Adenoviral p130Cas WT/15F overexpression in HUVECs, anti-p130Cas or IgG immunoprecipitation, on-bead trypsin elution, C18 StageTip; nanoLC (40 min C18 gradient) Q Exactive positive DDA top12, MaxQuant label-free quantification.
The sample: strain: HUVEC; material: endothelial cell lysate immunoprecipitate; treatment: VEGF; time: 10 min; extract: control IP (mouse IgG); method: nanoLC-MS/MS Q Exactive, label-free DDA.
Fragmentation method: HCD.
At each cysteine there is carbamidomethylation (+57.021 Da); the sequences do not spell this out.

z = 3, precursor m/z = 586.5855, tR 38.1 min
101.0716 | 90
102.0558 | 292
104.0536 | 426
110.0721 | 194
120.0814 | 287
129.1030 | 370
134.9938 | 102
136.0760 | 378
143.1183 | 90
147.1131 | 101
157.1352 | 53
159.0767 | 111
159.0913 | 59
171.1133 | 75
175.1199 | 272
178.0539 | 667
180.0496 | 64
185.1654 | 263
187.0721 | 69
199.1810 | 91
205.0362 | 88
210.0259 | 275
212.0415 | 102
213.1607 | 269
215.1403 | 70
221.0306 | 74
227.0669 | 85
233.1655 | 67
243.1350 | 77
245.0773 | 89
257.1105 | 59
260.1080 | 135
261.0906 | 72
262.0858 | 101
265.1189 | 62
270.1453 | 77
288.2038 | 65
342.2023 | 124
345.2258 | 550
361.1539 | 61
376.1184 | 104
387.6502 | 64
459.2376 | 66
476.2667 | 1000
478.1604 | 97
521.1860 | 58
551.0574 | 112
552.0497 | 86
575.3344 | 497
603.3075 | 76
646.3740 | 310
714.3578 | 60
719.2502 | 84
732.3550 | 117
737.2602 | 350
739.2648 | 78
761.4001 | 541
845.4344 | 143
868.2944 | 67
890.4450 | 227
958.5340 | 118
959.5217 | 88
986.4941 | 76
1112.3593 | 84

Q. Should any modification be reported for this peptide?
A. No modifications to list.

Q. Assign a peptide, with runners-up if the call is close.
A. VCTCTDMEDAVMGLR
Confidence: 0.99

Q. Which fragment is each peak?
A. immonium E at 102.06 | immonium M at 104.05 | AV-28 internal at 143.12 | DA-28 internal at 159.08 | AV internal at 171.11 | y1 at 175.12 | DA internal at 187.07 | ED-18 internal at 227.07 | ED internal at 245.08 | b2 at 260.11 | ME internal at 261.09 | CT internal at 262.09 | y2 at 288.20 | y3 at 345.23 | b3 at 361.15 | DME internal at 376.12 | y4-17 at 459.24 | y4 at 476.27 | TCTD internal at 478.16 | b4 at 521.19 | y5 at 575.33 | y6 at 646.37 | b6-18 at 719.25 | b6 at 737.26 | y7 at 761.40 | b7 at 868.29 | y8 at 890.45 | b9 at 1112.36

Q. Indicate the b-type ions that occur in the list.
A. b2, b3, b4, b6, b7 and b9.

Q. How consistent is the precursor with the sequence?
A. Calc. m/z 586.5824, error +5.4 ppm.

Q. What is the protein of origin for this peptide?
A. von Willebrand factor (VWF, P04275), residues 2450 to 2464.